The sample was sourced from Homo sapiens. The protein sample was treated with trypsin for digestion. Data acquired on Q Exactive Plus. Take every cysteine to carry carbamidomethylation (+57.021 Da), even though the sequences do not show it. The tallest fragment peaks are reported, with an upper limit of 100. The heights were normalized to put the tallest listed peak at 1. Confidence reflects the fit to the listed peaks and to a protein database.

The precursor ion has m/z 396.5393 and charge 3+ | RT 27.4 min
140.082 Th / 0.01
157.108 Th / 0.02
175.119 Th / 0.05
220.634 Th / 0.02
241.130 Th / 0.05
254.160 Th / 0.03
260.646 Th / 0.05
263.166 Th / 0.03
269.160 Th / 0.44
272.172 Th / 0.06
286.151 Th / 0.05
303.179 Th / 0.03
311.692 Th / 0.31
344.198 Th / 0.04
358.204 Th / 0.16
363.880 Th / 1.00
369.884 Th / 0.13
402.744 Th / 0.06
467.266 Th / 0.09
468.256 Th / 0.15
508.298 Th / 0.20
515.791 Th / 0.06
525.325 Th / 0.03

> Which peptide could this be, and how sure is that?
1. RELS(ph)PPRPR, 0.99

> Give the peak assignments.
| m/z | ion |
|---|---|
| 157.108 | y1-H2O |
| 175.119 | y1 |
| 254.160 | y2-H2O |
| 263.166 | y4++ |
| 272.172 | y2 |
| 286.151 | b2 |
| 303.179 | y5-NH3++ |
| 311.692 | y5++ |
| 363.880 | precursor-H3PO4+++ |
| 402.744 | y7-H3PO4++ |
| 467.266 | y8-H3PO4++ |
| 468.256 | b4-H3PO4 |
| 508.298 | y4-NH3 |
| 525.325 | y4 |

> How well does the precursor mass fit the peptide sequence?
Error -1.0 ppm vs. calculated m/z 396.5397.

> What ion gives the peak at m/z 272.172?
Ion: y2. m/z: 272.172. Corresponds to the last 2 residues (PR), charge 1+.

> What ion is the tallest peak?
m/z 363.880 corresponds to precursor-H3PO4+++, i.e. the whole peptide after loss of phosphoric acid.

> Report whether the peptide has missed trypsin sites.
1, namely after R1.